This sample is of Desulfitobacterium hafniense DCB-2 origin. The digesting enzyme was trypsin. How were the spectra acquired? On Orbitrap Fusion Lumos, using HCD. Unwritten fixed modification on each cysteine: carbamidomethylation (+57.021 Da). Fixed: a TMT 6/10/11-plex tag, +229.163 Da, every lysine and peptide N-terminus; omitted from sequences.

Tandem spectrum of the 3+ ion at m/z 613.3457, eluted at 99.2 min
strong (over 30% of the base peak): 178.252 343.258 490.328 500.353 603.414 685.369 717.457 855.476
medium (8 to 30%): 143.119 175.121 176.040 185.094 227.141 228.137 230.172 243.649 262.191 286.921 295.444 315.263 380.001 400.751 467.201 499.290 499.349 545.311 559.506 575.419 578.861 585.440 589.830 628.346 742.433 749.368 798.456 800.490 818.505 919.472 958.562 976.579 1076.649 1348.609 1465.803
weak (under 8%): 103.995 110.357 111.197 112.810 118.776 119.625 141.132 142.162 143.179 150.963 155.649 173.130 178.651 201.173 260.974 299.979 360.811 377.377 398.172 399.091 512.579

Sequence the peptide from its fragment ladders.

A neutral mass of 1837.015 Da follows from the precursor at m/z 613.3457 with charge 3+.

Stepping through the y ions from the C-terminus, beginning from water plus a proton (19.018):
y1 175.121: +156.103 = R
y 545.311: +370.190 = residues left unassigned
y 749.368: +204.057 = maybe G + M(+15.99); order not shown
y 919.472: +170.104 = maybe A + V, or G + L/I; order not shown
MH+ minus the last y ion: 918.55 = residues left unassigned

From the N-terminus, the b series, with one proton (1.007) as its origin:
b1 343.258: +342.251 = L/I with the terminal +229.16
b2 490.328: +147.070 = F
b3 603.414: +113.086 = L/I
b4 717.457: +114.043 = N
b5 818.505: +101.048 = T
b7 976.579: +158.074 = maybe A + S, or G + T; order not shown

Joining the ladders at b 818.505 and y 919.472: 101.05 = T
Joining the ladders at b 976.579 and y 919.472: 57.02 = G
Joining the ladders at b 976.579 and y 749.368: 113.08 = L/I

That gives LFLNTTGL[204.057 Da][370.190 Da]R; these steps do not settle the rest. L is written for L/I.

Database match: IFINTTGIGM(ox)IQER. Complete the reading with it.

GM(ox) accounts for the 204.057 gap (calc. 204.057).
IQE accounts for the 370.190 gap (calc. 370.185).
Calculated mass 1836.997 Da; observed 1837.015 Da.

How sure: secure, 99%
Interpreted peaks: [(175.121, "y1"), (228.137, "internal-GIG"), (230.172, "tag ion"), (315.263, "a1"), (343.258, "b1"), (490.328, "b2"), (545.311, "y4"), (575.419, "a3"), (603.414, "b3"), (628.346, "y5-CH4SO"), (685.369, "y6-CH4SO"), (717.457, "b4"), (749.368, "y6"), (798.456, "y7-CH4SO"), (800.490, "b5-H2O"), (818.505, "b5"), (855.476, "y8-CH4SO"), (919.472, "y8"), (958.562, "b7-H2O"), (976.579, "b7")]